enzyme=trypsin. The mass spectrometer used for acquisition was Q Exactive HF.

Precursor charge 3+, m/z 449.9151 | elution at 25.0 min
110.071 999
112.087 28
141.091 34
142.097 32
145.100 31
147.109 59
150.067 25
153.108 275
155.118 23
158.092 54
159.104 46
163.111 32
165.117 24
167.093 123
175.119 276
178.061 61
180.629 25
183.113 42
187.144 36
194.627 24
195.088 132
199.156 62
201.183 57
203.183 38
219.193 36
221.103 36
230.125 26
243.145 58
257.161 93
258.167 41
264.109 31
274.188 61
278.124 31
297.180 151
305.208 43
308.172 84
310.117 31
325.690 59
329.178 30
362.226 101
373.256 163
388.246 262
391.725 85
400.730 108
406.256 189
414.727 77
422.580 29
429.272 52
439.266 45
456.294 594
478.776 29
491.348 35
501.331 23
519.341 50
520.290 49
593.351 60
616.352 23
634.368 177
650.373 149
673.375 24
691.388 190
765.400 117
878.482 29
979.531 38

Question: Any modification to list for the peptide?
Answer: Yes. The peptide carries the following: an iTRAQ 8-plex tag on the N-terminus and oxidation on M6.

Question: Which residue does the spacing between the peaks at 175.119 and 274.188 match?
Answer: Difference 99.069, in line with valine (V) (residue mass 99.068).

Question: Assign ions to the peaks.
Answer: [(110.071, "Imm-H"), (112.087, "Imm-R-NH3"), (158.092, "y1-NH3"), (167.093, "int GH-CO"), (175.119, "y1"), (195.088, "int GH"), (257.161, "y2-NH3"), (274.188, "y2"), (297.180, "y5-CH4SO(2+)"), (329.178, "y5(2+)"), (373.256, "y3"), (406.256, "b1"), (414.727, "b5(2+)"), (456.294, "y4-CH4SO"), (491.348, "a2"), (501.331, "b2-H2O"), (519.341, "b2"), (520.290, "y4"), (593.351, "y5-CH4SO"), (616.352, "b3-H2O"), (634.368, "b3"), (650.373, "y6-CH4SO"), (673.375, "b4-H2O"), (691.388, "b4"), (765.400, "y7-CH4SO"), (878.482, "y8-CH4SO")]

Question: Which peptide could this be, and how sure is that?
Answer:
- [iTRAQ8plex]-TLDGHM[Oxidation]VVR - 99%

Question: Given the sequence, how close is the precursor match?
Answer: Using the theoretical m/z of 449.9167, one obtains an error of -3.6 ppm.